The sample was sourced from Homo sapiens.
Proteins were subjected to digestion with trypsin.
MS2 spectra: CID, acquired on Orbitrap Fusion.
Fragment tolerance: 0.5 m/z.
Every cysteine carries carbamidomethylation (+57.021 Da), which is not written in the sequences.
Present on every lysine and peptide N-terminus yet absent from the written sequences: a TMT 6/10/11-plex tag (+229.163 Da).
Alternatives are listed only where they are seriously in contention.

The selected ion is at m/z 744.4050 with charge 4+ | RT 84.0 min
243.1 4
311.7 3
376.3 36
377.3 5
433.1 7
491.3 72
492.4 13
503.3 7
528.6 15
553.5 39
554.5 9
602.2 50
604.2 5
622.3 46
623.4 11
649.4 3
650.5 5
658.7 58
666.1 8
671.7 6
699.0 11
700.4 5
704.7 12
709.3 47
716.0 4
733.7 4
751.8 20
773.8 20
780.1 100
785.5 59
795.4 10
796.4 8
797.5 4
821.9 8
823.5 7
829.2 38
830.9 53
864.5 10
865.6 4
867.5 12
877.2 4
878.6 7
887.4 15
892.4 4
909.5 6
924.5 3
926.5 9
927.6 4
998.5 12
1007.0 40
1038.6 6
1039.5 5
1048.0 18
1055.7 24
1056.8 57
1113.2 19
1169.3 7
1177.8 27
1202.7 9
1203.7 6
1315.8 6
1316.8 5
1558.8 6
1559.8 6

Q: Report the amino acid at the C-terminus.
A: Residue: lysine (K).

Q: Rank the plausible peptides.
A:
  PLIPFEEFINEPLNEVLEMDK (99%)

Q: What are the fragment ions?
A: b(11)++ 780.1; y(2) 491.3; b(9)++ 658.7; y(12)++ 830.9; y(10)++ 709.3; y(3) 622.3; b(3) 553.5; y(1) 376.3; b(7) 1055.7; y(11)++ 773.8; b(7)++ 528.6; y(13)++ 887.4; y(2) iso1 492.4; y(3) iso1 623.4; y(5) 864.5; b(8) 1202.7; b(3) iso1 554.5; b(6) 926.5; b(11) iso1 1559.8; b(9) 1315.8; b(11) 1558.8; b(8) iso1 1203.7; b(9) iso1 1316.8; b(4) 650.5; y(1) iso1 377.3; y(5) iso1 865.6; b(6) iso1 927.6; y(3)++ 311.7

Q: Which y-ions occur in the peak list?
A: y1, y2, y3, y5, y10, y11, y12 and y13.

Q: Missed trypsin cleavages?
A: The peptide contains none.

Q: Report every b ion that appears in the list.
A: b3, b4, b6, b7, b8, b9 and b11.